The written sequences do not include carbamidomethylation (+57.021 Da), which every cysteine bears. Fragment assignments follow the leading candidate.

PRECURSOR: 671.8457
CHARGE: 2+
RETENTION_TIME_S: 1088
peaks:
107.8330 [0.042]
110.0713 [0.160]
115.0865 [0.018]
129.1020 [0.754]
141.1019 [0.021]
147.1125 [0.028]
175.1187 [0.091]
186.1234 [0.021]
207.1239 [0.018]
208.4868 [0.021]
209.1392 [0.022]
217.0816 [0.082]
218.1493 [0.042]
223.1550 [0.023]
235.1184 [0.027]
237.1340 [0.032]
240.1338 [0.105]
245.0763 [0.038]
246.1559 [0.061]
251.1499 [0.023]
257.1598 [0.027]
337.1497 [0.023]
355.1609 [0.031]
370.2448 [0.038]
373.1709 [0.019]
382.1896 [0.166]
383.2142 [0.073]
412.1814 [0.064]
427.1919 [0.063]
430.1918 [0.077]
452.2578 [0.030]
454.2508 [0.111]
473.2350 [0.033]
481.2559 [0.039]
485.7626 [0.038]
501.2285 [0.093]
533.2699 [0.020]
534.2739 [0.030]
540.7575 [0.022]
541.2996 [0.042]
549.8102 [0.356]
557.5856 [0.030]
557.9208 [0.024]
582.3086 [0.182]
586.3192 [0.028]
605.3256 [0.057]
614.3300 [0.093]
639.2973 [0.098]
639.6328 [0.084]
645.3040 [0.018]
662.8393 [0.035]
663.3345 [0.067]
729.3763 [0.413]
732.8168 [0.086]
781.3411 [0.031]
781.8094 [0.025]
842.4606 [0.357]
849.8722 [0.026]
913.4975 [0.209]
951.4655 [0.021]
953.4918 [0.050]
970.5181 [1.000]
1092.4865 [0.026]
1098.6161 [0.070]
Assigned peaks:
970.5181: y9
729.3763: y6
842.4606: y7
549.8102: y10++
913.4975: y8
582.3086: y5
110.0713: immonium H
454.2508: y4
501.2285: b5
614.3300: y11++
175.1187: y1
217.0816: a2
430.1918: b4
383.2142: y3
1098.6161: y10
663.3345: p-NH3++
412.1814: b4-H2O
246.1559: y2
605.3256: y11-H2O++
953.4918: y9-NH3
541.2996: y10-NH3++
245.0763: b2
485.7626: y9++
370.2448: internal-KGAL
662.8393: p-H2O++
473.2350: a5
355.1609: b3-H2O
257.1598: internal-KGA
540.7575: b10-NH3++
186.1234: internal-KG
373.1709: b3
Peptide: DEKGALFQAHAR - 99%
Elemental formula: C58H91N19O18; Theoretical neutral mass: 1341.6789 Da; Mass error: -1.6 ppm; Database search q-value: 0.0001; Neutral mass: 1341.677 Da; Order not fixed by the main ion series: none

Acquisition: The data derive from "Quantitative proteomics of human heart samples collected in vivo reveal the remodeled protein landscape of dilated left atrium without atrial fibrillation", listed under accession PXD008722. This sample is of Homo sapiens origin. The peptides come from proteins digested with trypsin. Note that the data were acquired on Q Exactive with HCD fragmentation.